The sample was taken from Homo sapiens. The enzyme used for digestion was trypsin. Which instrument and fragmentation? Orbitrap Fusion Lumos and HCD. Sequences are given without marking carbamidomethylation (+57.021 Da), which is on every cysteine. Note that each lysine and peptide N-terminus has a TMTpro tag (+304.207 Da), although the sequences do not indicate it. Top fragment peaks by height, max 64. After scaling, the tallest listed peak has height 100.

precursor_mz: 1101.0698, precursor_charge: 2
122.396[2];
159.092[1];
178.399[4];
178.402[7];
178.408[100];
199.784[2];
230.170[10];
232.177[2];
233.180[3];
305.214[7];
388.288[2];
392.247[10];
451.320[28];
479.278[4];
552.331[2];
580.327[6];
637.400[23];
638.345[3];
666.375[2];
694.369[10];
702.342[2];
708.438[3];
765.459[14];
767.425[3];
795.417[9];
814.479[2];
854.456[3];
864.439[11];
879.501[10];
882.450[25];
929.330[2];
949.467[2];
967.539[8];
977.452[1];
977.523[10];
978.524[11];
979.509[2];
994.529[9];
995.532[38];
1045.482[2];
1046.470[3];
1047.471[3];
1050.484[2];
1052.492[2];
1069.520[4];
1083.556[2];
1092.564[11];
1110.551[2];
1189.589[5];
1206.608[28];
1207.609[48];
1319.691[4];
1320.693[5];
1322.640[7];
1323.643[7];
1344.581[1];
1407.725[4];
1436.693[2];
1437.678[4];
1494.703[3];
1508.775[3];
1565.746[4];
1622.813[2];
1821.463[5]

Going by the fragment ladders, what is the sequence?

Neutral precursor mass: 2200.125 Da, from m/z 1101.0698 at charge 2+.

Start at 19.018 (water plus a proton) and follow the y series from the C-terminus:
y1 451.320: +432.302 = K(+304.21)
y2 637.400: +186.080 = W
y3 708.438: +71.038 = A
y4 765.459: +57.021 = G
y5 879.501: +114.042 = N
y6 994.529: +115.028 = D
y8 1206.608: +212.079 = perhaps D + P (order unknown)
y9 1319.691: +113.083 = L/I
Subtract the last y ion from the whole peptide (MH+): 881.44 = a gap, left open

With a proton (1.007) as the starting point, the b ladder from the N-terminus reads:
b1 392.247: +391.240 = S with the terminal +304.21
b2 479.278: +87.031 = S
b3 580.327: +101.049 = T
b4 694.369: +114.042 = N
b5 795.417: +101.048 = T
b6 882.450: +87.033 = S
b7 995.532: +113.082 = L/I
b9 1207.609: +212.077 = perhaps D + P (order unknown)
b10 1322.640: +115.031 = D
b11 1436.693: +114.053 = N

Partial sequence: SSTNTSL<212.077>DNGAWK. Each L may be isoleucine.

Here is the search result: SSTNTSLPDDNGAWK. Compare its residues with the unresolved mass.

Gap 212.077 -> PD (212.080)
Whole peptide: calculated 2200.126 Da, measured 2200.125.

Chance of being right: 0.99
Fragment annotation: 159.092: immonium W, 305.214: tag ion, 392.247: b1, 451.320: y1, 479.278: b2, 552.331: a3, 580.327: b3, 637.400: y2, 666.375: a4, 694.369: b4, 708.438: y3, 765.459: y4, 767.425: a5, 795.417: b5, 854.456: a6, 864.439: b6-H2O, 879.501: y5, 882.450: b6, 967.539: a7, 977.523: b7-H2O, 978.524: b7-H2O+i, 994.529: y6, 995.532: b7, 1206.608: y8, 1207.609: b9, 1319.691: y9, 1320.693: y9+i, 1322.640: b10, 1323.643: b10+i, 1436.693: b11